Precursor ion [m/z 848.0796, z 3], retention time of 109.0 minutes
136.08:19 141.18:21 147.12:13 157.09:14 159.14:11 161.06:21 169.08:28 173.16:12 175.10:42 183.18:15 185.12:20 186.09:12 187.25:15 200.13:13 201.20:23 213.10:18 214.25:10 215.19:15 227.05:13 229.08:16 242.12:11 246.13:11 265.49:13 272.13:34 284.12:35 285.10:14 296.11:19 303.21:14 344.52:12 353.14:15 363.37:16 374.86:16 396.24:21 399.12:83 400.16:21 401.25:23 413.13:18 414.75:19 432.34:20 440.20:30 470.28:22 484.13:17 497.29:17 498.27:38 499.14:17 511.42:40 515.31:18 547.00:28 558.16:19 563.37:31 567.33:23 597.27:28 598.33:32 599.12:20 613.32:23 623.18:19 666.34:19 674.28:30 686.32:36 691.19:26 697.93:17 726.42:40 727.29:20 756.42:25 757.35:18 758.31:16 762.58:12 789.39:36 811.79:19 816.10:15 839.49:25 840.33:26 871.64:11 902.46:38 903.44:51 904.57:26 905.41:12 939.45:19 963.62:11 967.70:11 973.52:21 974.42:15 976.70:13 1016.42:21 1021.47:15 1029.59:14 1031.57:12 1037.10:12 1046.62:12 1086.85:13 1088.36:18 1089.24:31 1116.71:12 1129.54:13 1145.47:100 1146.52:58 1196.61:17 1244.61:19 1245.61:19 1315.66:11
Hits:
  GMPADDVVEIVTAVGDALDYAHQR [very high]
PTMs: none
Chemical formula: C109H172N30O38S
Monoisotopic mass: 2541.2170 Da
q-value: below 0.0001
Measured neutral mass: 2541.217 Da
Residues the ladder does not order: G1-P3, A4-V7, V8-T12, G15-D16
Fragment ions:
- y1, 175.10
- y2, 303.21
- y3, 440.20
- y4, 511.42
- y5, 674.28
- y6, 789.39
- y7, 902.46
- y8, 973.52
- y10, 1145.47
- y11, 1244.61
- y12, 1315.66
- y21++, 1129.54
- b7, 686.32
- b20++, 1016.42
- y1-H2O, 157.09
- a2, 161.06
- Imm-Y, 136.08
- y8 iso1, 974.42
- y10 iso1, 1146.52
- y11 iso1, 1245.61

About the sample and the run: Sample species: Mycolicibacterium smegmatis. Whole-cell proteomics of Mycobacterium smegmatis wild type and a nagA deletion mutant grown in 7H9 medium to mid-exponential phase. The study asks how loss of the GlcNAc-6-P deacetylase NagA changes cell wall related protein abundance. Recorded for this sample: material: whole cells; medium: Middlebrook 7H9; time: mid-exponential phase (OD600 0.8); genotype: nagA deletion mutant. The sample was digested using trypsin. Measured on Orbitrap Fusion. Fragment masses are of low resolution, good to about 0.5 m/z.